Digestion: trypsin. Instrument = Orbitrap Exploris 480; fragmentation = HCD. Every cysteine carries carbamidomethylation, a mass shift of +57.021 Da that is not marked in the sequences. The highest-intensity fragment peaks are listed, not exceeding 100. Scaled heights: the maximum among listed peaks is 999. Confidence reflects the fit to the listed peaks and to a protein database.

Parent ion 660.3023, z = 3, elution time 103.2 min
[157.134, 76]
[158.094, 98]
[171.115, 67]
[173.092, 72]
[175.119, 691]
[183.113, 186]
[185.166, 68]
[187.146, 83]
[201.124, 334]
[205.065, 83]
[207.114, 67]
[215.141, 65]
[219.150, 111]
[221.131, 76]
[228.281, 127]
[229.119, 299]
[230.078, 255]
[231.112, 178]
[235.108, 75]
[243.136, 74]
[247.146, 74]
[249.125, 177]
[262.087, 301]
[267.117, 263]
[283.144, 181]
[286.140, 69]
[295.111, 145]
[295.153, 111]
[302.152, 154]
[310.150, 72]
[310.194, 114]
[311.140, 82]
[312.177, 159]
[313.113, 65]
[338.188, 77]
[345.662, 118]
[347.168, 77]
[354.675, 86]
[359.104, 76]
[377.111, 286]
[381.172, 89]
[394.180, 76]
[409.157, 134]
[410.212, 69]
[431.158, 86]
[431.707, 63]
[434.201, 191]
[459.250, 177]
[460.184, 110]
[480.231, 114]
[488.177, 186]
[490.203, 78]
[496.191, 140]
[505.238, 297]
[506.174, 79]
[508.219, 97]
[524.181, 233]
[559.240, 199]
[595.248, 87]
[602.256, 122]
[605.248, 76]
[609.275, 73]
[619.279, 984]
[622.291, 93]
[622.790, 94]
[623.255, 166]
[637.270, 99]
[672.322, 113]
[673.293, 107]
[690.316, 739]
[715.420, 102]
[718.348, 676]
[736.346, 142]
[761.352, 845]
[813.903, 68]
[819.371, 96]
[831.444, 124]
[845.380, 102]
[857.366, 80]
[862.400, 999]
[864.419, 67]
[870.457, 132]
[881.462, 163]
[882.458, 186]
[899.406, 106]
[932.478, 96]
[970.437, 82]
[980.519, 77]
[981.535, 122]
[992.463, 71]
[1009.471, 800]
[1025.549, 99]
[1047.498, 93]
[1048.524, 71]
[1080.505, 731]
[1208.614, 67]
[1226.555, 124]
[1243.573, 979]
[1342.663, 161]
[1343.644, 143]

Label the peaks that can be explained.
- y1-NH3+, 158.094
- internal TA, 173.092
- y1+, 175.119
- a2+, 201.124
- internal GM[Oxidation], 205.065
- internal YA-CO, 207.114
- internal FV-CO, 219.150
- internal FT-CO, 221.131
- b2+, 229.119
- internal N[Deamidated]GG, 230.078
- internal FT-H2O, 231.112
- internal YA, 235.108
- internal FV, 247.146
- internal FT, 249.125
- internal GGM[Oxidation], 262.087
- internal M[Oxidation]F-CO, 267.117
- b3+, 286.140
- internal M[Oxidation]F, 295.111
- y2-NH3+, 295.153
- y2+, 312.177
- y5++, 345.662
- internal N[Deamidated]GGM[Oxidation], 377.111
- internal M[Oxidation]FV, 394.180
- internal GGM[Oxidation]F, 409.157
- internal FVY, 410.212
- y7++, 431.707
- y3+, 459.250
- b5+, 490.203
- y8++, 505.238
- y4-NH3+, 602.256
- a6+, 609.275
- y4+, 619.279
- y10++, 622.291
- y10++ M+1, 622.790
- b6+, 637.270
- y5-NH3+, 673.293
- y5+, 690.316
- b7+, 736.346
- y6+, 761.352
- y7-NH3+, 845.380
- y7+, 862.400
- b8+, 899.406
- b9+, 970.437
- y8+, 1009.471
- y9+, 1080.505
- y10-NH3+, 1226.555
- y10+, 1243.573

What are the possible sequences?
{"IN[Deamidated]GGM[Oxidation]FVYAFTAACFHR": "secure, 98%"}

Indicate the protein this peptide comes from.
Sex-specific storage-protein 1 (SP1, P09179), residues 138 to 154; the same sequence is also encoded elsewhere (other genes: 1).

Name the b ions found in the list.
b2, b3, b5, b6, b7, b8 and b9.

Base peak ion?
It is y7+ at m/z 862.400: the last 7 residues (TAACFHR), charge 1+.